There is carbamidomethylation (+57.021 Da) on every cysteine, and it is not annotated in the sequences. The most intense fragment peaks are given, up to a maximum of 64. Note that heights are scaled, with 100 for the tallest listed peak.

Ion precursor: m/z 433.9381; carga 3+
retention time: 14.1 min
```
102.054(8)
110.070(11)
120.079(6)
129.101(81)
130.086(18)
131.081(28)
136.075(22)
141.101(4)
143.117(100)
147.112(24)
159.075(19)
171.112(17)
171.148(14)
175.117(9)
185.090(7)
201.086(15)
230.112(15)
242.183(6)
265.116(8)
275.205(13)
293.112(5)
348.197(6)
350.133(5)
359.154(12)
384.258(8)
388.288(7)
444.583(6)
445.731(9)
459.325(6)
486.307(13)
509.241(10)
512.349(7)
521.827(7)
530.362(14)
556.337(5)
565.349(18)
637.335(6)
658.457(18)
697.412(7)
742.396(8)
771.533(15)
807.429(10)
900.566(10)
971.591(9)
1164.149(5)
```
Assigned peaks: 102.054 = E immonium, 129.101 = y1-H2O, 130.086 = y1-NH3, 131.081 = int. SA-CO, 143.117 = a2, 147.112 = y1, 159.075 = int. SA, 171.112 = b2, 201.086 = int. AE, 230.112 = int. SAA, 242.183 = int. LK, 275.205 = y2, 359.154 = int. SAAE, 384.258 = int. LKAA, 388.288 = y3, 459.325 = y4, 486.307 = y9++, 521.827 = y10++, 530.362 = y5, 556.337 = y11-H2O++, 565.349 = y11++, 658.457 = y6, 771.533 = y7, 900.566 = y8
Rank 1: AVSAAELKAALKK
Assignment confidence: secure
Also possible: none
PTMs: none; Elemental formula: C58H106N16O17; Error: +0.2 ppm; Bonds covered: 11 of 12; Taxon: Phaeodactylum tricornutum; Order taken from the database: A1-V2

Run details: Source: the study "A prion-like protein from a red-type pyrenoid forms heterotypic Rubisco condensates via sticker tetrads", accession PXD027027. The sample was taken from Phaeodactylum tricornutum CCAP 1055/1. Experimental condition: strain: CCAP 1055/1; material: cells, soluble lysate fraction; extract: anti-Rubisco co-immunoprecipitation; treatment: DSP crosslinking. Digestion enzyme: trypsin. Instrument used: Q Exactive. Fragmentation used: HCD.